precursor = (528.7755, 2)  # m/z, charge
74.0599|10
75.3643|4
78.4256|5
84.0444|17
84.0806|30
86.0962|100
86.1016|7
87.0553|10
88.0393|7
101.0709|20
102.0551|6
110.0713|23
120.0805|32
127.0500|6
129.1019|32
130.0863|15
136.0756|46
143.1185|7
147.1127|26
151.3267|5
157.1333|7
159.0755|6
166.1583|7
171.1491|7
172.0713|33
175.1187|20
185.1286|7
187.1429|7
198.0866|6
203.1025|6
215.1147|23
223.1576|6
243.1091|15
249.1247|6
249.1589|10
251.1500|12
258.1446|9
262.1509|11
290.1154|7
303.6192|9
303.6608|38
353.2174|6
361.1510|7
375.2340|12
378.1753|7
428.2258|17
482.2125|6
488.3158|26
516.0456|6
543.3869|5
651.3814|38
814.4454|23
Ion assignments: 175.1187 is y1 | 262.1509 is y2 | 375.2340 is y3 | 488.3158 is y4 | 651.3814 is y5 | 814.4454 is y6 | 172.0713 is b3 | 243.1091 is b4 | 87.0553 is a2 | 215.1147 is a4 | 86.0962 is imm(L/I) | 136.0756 is imm(Y)
Match: GGGAYYLISR, 99%
PTMs: none
Monoisotopic mass: 1055.5400 Da
Mass error: -3.4 ppm
Backbone bonds with an ion: 7 of 9
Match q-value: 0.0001
Precursor neutral mass: 1055.536 Da
Stretches of unproven order: none

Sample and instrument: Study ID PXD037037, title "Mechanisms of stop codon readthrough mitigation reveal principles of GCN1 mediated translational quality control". Species in the dataset: Caenorhabditis elegans and Homo sapiens. enzyme=trypsin. Fragmentation was carried out by HCD, with Q Exactive HF as the instrument.